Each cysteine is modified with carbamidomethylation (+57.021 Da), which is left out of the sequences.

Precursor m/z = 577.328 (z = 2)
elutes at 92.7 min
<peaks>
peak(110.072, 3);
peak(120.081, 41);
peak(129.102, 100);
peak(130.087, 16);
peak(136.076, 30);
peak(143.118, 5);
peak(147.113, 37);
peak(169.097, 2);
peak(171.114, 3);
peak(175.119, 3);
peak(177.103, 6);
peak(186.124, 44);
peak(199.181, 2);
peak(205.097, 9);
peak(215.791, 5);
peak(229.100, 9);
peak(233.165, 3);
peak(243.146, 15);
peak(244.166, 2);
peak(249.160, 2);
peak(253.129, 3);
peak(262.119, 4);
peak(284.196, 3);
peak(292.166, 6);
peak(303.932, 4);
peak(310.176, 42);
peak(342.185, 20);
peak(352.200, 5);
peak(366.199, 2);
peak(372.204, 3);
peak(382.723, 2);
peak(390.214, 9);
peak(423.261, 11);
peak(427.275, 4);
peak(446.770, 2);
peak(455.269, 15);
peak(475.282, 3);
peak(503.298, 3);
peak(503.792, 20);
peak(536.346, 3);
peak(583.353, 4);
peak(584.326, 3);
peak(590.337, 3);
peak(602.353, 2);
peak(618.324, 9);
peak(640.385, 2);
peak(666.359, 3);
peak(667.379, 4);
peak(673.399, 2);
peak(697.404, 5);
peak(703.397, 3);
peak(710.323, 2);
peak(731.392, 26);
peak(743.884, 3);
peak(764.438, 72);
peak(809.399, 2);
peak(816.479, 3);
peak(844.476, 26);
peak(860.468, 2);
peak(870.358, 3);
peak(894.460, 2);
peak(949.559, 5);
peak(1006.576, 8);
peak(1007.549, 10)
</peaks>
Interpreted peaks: 147.11 y(1) +K | 310.18 y(2) +Y | 423.26 y(3) +I | 536.35 y(4) +I | 667.38 y(5) +M | 764.44 y(6) +P | 382.72 y(6)++ | 446.77 y(7)++ +K | 949.56 y(8) +G | 475.28 y(8)++ | 1006.58 y(9) +G | 503.79 y(9)++ | 205.10 b(2) +FG | 262.12 b(3) +G | 390.21 b(4) +K | 731.39 b(7) +PMI | 366.20 b(7)++ | 844.48 b(8) +I | 129.10 y(1)-H2O | 130.09 y(1)-NH3 | 292.17 y(2)-H2O | 372.20 b(4)-H2O | 177.10 a(2) | 703.40 a(7) | 816.48 a(8) | 186.12 int GK | 229.10 int PM | 243.15 int GGK | 342.19 int PMI | 455.27 int PMII | 120.08 imm. F | 136.08 imm. Y
Top hit: FGGKPMIIYK
Confidence in the match: 99%
Next best: nothing close
Monoisotopic mass: 1152.6365 Da
Intensity explained: 84%
Source protein: Gelsolin (Gsn, P13020)
Position in protein: 537-546
Order not shown by the fragments: none

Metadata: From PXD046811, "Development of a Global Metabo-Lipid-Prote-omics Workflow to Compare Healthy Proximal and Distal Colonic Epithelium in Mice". Sample source (organism): Mus musculus. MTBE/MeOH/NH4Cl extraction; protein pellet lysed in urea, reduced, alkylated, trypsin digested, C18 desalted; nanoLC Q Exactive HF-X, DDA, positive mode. Recorded for this sample: genotype: wild type; health: healthy. Cleaved with trypsin. How were the spectra acquired? On Q Exactive HF-X, using HCD.